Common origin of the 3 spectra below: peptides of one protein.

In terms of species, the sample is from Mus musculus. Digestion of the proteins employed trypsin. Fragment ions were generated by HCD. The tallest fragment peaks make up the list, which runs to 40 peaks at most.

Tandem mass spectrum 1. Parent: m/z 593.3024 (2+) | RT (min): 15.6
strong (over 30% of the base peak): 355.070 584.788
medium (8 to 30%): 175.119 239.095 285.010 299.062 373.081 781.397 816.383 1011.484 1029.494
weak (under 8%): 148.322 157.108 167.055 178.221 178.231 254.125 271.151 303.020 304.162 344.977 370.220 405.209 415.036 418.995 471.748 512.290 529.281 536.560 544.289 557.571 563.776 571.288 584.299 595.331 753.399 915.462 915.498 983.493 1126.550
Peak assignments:
* 157.11 = y1-H2O
* 175.12 = y1
* 254.13 = b2-NH3
* 271.15 = b2
* 304.16 = y2
* 370.22 = b3
* 405.21 = y3
* 584.30 = precursor-H2O++
* 584.79 = precursor-NH3++
* 595.33 = b5
* 753.40 = a7
* 781.40 = b7
* 816.38 = y7
* 983.49 = a9
* 1011.48 = b9
* 1029.49 = y9
Proposed sequence: RNVPQGETER
Certainty: 99%

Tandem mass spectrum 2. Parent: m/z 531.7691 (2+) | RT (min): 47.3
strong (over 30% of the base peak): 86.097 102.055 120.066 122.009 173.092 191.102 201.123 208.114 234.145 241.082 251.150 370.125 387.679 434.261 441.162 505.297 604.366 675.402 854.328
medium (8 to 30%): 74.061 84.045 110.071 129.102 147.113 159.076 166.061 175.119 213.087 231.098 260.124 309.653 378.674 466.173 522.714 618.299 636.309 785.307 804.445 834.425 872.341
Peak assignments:
* 84.05 = imm E-H2O
* 86.10 = imm L/I
* 102.06 = a1
* 129.10 = y1-H2O
* 147.11 = y1
* 231.10 = a2
* 234.15 = y2
* 241.08 = b2-H2O
* 370.13 = b3-H2O
* 434.26 = y4
* 441.16 = b4-H2O
* 505.30 = y5
* 604.37 = y6
* 675.40 = y7
* 804.45 = y8
Proposed sequence: EEEAVASISK
Certainty: 99%

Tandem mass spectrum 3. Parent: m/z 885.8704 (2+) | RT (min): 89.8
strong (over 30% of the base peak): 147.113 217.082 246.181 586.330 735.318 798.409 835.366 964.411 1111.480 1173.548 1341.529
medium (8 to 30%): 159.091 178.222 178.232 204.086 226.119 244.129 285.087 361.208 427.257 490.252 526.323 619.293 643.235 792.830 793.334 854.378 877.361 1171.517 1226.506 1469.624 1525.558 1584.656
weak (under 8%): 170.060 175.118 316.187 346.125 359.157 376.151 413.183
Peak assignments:
* 147.11 = y1
* 159.09 = imm W
* 217.08 = int ES
* 244.13 = int DK
* 246.18 = y2
* 346.13 = int ESE
* 359.16 = int DKD
* 361.21 = y3
* 413.18 = b3-NH3
* 490.25 = y4
* 619.29 = y5
* 643.24 = b5-NH3
* 735.32 = y12++
* 792.83 = y13++
* 793.33 = y13++ isotope
* 835.37 = y7
* 877.36 = precursor-NH3++
* 964.41 = y8
* 1111.48 = y9
* 1226.51 = y10
* 1341.53 = y11
* 1469.62 = y12
* 1525.56 = b12
* 1584.66 = y13
Proposed sequence: WDKDDFESEEEDVK
Certainty: 99%

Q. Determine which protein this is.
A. E3 ubiquitin-protein ligase RBBP6 (Rbbp6, P97868).